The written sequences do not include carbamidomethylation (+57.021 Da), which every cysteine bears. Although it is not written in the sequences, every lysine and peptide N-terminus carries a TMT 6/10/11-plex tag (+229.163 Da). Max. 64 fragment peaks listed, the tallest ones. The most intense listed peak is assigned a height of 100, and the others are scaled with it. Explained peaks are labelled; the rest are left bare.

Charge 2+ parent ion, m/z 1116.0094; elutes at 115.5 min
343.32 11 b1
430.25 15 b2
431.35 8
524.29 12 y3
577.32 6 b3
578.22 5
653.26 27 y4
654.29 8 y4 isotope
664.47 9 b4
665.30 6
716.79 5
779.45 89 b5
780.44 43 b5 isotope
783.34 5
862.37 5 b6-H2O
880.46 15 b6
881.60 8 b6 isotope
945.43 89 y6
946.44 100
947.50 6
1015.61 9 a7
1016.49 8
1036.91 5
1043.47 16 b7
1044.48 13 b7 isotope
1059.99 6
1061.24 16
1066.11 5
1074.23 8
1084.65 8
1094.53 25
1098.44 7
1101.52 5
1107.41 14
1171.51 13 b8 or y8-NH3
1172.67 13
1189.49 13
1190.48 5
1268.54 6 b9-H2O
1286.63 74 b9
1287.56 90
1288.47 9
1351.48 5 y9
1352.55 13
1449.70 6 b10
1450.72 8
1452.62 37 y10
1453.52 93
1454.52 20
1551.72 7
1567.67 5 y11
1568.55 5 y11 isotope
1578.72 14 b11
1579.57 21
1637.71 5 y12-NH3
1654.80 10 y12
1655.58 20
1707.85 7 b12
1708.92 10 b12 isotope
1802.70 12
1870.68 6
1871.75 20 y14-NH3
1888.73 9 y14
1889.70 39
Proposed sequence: LSFSDTYQDYEEYWR (confidence 0.99)
Formula: C100[13C]4H140N21[15N]O33; Precursor error: -0.7 ppm; Explained intensity: 50%; Bonds covered: 11 of 14; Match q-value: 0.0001; Protein match: Probable ATP-dependent RNA helicase DDX20 (DDX20, Q9UHI6); Organism: Homo sapiens; Neutral mass: 2230.004 Da

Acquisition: Derived from Homo sapiens. The sample: fraction: 5. The sample was digested using trypsin. Acquisition: CID on Orbitrap Fusion Lumos. Fragment tolerance: 0.5 m/z.